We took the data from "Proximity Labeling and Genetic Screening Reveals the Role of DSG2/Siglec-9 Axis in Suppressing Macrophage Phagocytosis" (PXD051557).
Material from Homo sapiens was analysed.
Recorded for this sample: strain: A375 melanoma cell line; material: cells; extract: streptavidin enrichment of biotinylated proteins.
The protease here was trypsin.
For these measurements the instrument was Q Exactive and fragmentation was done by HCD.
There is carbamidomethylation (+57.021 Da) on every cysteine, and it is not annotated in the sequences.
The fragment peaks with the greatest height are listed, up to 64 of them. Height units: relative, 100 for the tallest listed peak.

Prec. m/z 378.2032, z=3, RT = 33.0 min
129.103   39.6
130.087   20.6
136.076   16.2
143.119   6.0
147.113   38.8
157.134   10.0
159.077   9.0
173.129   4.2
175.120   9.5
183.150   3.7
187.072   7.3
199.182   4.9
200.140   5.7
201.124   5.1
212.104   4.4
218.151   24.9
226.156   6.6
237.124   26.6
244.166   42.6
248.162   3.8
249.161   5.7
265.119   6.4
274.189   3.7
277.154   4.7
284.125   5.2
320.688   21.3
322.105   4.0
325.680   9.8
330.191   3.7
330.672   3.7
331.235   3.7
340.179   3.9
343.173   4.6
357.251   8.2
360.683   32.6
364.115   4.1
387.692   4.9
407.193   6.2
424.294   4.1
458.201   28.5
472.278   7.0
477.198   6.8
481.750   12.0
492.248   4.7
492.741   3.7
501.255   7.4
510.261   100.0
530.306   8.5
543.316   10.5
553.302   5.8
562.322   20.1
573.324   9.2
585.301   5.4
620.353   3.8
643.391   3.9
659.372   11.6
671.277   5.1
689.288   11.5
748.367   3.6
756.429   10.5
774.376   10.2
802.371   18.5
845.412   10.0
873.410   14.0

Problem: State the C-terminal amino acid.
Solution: Lysine, written K.

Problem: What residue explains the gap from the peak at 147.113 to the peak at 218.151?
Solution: Peak-to-peak difference 71.038; matches alanine (A), residue mass 71.037.

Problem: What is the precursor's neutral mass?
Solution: 1131.588 Da, found by subtracting 1.00728 from the m/z and multiplying the difference by 3.

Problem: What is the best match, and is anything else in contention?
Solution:
1. LGERN[Deamidated]GSSLAK, probability 0.98

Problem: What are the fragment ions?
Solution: [(129.103, "y1-H2O"), (130.087, "y1-NH3"), (143.119, "a2"), (147.113, "y1"), (200.140, "y2-H2O"), (201.124, "y2-NH3"), (218.151, "y2"), (331.235, "y3"), (343.173, "GER internal"), (458.201, "GERN[Deamidated] internal"), (481.750, "y9 2+"), (501.255, "y10-H2O 2+"), (510.261, "y10 2+"), (562.322, "y6"), (774.376, "a8"), (802.371, "b8")]

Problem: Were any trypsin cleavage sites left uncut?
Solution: Missed sites: 1, after R4.

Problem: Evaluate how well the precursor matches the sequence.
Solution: The calculated m/z is 378.2034, so the error is -0.6 ppm.

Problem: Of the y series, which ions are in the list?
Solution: y1, y2, y3, y6, y9 and y10.